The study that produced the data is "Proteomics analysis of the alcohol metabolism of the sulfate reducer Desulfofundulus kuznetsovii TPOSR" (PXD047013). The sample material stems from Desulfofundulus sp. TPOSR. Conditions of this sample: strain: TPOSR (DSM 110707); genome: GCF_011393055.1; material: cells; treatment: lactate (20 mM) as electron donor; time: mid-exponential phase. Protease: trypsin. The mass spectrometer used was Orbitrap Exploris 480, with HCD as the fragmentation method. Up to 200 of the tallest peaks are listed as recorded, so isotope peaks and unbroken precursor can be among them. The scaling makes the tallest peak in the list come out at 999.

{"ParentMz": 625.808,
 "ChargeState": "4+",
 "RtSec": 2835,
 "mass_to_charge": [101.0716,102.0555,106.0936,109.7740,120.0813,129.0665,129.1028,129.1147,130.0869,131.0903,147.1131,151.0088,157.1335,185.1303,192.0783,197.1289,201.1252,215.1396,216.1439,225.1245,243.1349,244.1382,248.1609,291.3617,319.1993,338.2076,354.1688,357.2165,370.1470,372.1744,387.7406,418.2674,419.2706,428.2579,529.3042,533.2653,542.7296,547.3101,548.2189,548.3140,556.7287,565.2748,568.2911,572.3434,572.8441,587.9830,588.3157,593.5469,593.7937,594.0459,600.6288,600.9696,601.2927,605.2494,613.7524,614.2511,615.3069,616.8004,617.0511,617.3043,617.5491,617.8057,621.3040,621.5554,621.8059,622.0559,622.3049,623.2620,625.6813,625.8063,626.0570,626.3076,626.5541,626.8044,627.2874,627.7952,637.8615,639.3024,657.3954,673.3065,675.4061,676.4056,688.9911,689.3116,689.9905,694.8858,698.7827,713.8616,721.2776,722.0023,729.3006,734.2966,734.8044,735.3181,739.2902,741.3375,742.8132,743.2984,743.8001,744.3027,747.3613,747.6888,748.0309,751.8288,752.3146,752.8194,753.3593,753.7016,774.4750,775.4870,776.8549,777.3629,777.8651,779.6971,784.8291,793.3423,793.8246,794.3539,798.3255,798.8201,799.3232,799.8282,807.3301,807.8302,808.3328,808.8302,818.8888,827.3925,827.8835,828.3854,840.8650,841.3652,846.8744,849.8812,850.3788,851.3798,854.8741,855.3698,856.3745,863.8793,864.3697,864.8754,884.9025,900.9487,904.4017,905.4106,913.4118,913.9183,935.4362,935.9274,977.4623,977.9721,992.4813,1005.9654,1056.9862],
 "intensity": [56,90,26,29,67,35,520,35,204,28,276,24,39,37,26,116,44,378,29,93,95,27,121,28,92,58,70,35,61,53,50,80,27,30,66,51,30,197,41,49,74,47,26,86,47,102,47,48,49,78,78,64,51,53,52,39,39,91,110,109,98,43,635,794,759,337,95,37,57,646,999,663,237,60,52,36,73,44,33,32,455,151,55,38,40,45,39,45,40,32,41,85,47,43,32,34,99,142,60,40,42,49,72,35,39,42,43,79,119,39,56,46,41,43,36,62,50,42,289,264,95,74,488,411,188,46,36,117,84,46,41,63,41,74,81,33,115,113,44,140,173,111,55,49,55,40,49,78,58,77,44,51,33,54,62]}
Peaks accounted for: 101.0716 [imm. Q], 102.0555 [a1], 120.0813 [imm. F], 129.0665 [int. GA], 129.1028 [y1-18], 130.0869 [y1-17], 131.0903 [y1-17+i], 147.1131 [y1], 201.1252 [y4-17^2], 215.1396 [a2], 216.1439 [a2+i], 225.1245 [b2-18], 243.1349 [b2], 244.1382 [b2+i], 248.1609 [y2], 319.1993 [y3], 338.2076 [y6^2], 354.1688 [b3-18], 357.2165 [int. VKE], 372.1744 [b3], 387.7406 [y7^2], 418.2674 [y4], 419.2706 [y4+i], 529.3042 [y5-18], 547.3101 [y5], 548.3140 [y5+i], 565.2748 [y20^4], 572.3434 [y11^2], 572.8441 [y11^2+i], 587.9830 [y16^3], 588.3157 [y16^3+i], 593.5469 [y21^4], 593.7937 [y21^4+i], 594.0459 [y21^4+2i], 621.3040 [precursor-18^4], 621.5554 [precursor-17^4], 621.8059 [precursor-17^4+i], 622.0559 [precursor-17^4+2i], 622.3049 [precursor-17^4+3i], 625.8063 [precursor^4], 626.0570 [precursor^4+i], 626.3076 [precursor^4+2i], 626.5541 [precursor^4+3i], 637.8615 [y12^2], 657.3954 [y6-18], 675.4061 [y6], 676.4056 [y6+i], 694.8858 [y13^2], 721.2776 [b6-18], 739.2902 [b6], 753.3593 [y20^3], 774.4750 [y7], 977.4623 [b17^2], 977.9721 [b17^2+i]
Candidate: EIELTDPFENMGAQLVKEVATK and a calcium ion in place of two protons (+37.947 Da), position not fixed by the fragments
Match probability: 90%
From protein: Chaperonin GroEL (groEL, A0A1M6E6S5); Observed mass: 2499.203 Da